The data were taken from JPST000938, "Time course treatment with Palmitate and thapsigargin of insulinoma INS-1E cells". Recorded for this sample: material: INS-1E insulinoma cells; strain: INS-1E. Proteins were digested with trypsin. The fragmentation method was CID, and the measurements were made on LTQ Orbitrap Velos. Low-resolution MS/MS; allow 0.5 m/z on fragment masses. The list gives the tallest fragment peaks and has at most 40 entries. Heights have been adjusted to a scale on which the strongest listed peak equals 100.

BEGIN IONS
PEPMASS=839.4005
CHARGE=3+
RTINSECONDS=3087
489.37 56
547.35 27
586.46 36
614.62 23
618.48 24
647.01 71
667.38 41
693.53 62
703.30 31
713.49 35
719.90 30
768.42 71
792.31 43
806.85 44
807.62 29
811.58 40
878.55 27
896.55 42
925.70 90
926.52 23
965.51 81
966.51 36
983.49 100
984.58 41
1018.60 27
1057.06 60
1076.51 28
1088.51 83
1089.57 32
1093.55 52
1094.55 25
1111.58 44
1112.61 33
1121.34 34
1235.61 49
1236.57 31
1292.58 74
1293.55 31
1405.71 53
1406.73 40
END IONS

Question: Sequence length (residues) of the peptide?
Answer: Length: 19 residues.

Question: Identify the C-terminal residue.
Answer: R = arginine.

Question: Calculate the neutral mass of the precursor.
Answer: The value is 2515.180 Da, the product of (m/z − 1.00728) and 3.

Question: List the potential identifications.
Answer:
- (itraq8)-AISSDM(ox)YFGIQSQTDFETR	0.99

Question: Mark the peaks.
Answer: 983.49 y8; 925.70 b14 2+; 1088.51 b7; 1292.58 b9; 768.42 y6; 647.01 b9 2+; 489.37 b2; 1405.71 b10; 1235.61 b8; 1111.58 y9; 896.55 y7; 984.58 y8 M+1; 667.38 y5; 1406.73 b10 M+1; 1121.34 b17 2+; 1112.61 y9 M+1; 1089.57 b7 M+1; 1293.55 b9 M+1; 1236.57 b8 M+1; 703.30 b10 2+; 878.55 y7-H2O; 547.35 y9-H2O 2+; 618.48 b8 2+

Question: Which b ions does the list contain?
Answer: b2, b7, b8, b9, b10, b14 and b17.

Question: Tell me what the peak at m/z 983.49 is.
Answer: The ion at m/z 983.49 is y8, corresponding to the last 8 residues (SQTDFETR), charge 1+.

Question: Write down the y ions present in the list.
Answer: y5, y6, y7, y8 and y9.

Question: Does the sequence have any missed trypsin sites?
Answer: Missed sites: 0.